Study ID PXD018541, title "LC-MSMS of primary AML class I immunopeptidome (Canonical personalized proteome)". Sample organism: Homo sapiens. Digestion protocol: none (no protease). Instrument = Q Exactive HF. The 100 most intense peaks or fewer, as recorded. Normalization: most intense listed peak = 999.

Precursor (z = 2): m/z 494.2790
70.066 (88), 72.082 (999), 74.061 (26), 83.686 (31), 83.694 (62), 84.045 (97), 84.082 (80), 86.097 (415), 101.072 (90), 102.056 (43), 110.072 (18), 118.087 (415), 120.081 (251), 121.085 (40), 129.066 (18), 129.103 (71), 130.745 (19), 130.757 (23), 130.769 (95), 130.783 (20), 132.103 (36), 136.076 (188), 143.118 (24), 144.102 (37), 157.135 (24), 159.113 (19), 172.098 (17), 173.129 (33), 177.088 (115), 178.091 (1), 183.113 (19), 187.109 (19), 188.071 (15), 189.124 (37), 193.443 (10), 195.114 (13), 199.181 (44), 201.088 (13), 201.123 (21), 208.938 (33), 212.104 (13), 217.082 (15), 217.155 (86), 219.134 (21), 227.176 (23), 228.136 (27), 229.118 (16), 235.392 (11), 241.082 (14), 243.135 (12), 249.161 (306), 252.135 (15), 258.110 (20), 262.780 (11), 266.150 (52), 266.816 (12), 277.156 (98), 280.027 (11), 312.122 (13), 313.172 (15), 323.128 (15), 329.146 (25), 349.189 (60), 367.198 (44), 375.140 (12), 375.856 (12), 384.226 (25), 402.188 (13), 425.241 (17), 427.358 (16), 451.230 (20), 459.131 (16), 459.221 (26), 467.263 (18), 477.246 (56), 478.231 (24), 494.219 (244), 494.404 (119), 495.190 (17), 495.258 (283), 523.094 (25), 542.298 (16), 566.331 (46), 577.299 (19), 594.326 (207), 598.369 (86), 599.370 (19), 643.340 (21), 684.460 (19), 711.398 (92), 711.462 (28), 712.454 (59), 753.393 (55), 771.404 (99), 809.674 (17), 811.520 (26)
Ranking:
- YLPPATQVV (prob. 65%)
Measured neutral mass: 986.543 Da
Ions assigned: 70.066 P immonium, 72.082 V immonium, 74.061 T immonium, 84.045 Q-NH3 immonium, 86.097 L/I immonium, 101.072 Q immonium, 118.087 y(1), 136.076 Y immonium, 195.114 internal PP, 217.155 y(2), 228.136 internal QV, 249.161 a(2), 266.150 internal PPA, 277.156 b(2), 367.198 internal PPAT, 495.258 internal PPATQ, 542.298 b(5), 594.326 internal PPATQV, 643.340 b(6), 711.398 y(7), 753.393 b(7)-H2O, 771.404 b(7)